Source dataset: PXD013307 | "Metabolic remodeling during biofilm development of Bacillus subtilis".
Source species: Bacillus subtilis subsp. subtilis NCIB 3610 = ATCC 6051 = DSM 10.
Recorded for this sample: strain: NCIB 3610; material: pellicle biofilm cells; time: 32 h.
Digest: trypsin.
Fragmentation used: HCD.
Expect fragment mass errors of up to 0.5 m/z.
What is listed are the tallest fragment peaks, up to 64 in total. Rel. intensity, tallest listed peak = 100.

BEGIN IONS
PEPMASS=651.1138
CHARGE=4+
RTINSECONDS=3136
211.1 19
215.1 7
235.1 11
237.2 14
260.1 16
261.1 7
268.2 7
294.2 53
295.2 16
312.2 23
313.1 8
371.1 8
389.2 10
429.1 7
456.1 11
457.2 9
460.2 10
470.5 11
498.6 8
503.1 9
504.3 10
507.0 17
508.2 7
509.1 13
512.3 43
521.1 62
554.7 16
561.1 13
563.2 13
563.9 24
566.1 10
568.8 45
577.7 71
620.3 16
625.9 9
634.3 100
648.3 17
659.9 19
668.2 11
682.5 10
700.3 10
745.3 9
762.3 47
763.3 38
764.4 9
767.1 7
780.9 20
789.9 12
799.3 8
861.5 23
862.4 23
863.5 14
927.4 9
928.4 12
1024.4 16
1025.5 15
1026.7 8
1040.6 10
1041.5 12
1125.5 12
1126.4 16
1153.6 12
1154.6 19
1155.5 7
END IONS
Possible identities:
  KLQHIFGDTIIPLTYVNSTAEIK 0.99
Modifications: none
Elemental formula: C120H193N29O35
Calculated monoisotopic mass: 2600.4214 Da
Precursor error: +1.8 ppm
Intensity explained: 43%
Bonds covered: 14 of 22
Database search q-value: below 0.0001
Species: Bacillus subtilis
Precursor neutral mass: 2600.426 Da
Order not fixed by the main ion series: K1-I5, F6-T9, I22-K23
Peaks accounted for: [(260.1, "y2"), (371.1, "y3-18"), (389.2, "y3"), (460.2, "y4"), (521.1, "b9^2"), (561.1, "y5"), (563.2, "y10^2"), (577.7, "b10^2"), (620.3, "b5"), (634.3, "b11^2"), (648.3, "y6"), (668.2, "y12^2"), (682.5, "b12^2"), (745.3, "y7-17"), (762.3, "y7"), (789.9, "b14^2"), (861.5, "y8"), (1024.4, "y9"), (1040.6, "b9"), (1125.5, "y10"), (1153.6, "b10")]